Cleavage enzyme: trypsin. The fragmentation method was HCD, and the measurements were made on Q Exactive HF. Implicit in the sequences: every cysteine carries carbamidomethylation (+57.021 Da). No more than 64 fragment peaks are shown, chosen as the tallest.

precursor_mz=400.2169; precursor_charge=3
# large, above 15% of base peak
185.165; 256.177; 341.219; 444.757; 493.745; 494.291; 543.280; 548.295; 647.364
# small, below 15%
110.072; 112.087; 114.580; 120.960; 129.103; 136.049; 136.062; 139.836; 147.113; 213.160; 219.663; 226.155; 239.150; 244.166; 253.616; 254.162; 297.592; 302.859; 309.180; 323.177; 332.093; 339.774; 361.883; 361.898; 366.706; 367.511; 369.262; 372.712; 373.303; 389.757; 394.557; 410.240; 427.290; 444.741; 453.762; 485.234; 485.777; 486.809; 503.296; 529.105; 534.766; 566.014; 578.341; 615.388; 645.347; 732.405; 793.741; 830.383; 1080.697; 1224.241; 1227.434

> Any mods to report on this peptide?
Yes - phosphorylation on S7.

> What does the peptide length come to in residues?
Peptide length = 10 residues.

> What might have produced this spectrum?
LVRPPQS[Phospho]PPK (99%)

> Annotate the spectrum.
112.087 (R-NH3 immonium); 129.103 (y1-H2O+); 147.113 (y1+); 185.165 (a2+); 213.160 (b2+); 226.155 (y2-H2O+); 244.166 (y2+); 254.162 (int. RP); 256.177 (int. VR); 341.219 (y3+); 366.706 (y7-H3PO4++); 369.262 (b3+); 410.240 (y4-H3PO4+); 444.757 (y8-H3PO4++); 485.234 (y8-NH3++); 493.745 (y8++); 494.291 (y9-H3PO4++); 534.766 (y9-NH3++); 543.280 (y9++); 732.405 (y7-H3PO4+); 830.383 (y7+)

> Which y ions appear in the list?
y1, y2, y3, y7, y8 and y9.

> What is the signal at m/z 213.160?
m/z 213.160 is identified as b2+, representing the first 2 residues (LV), charge 1+.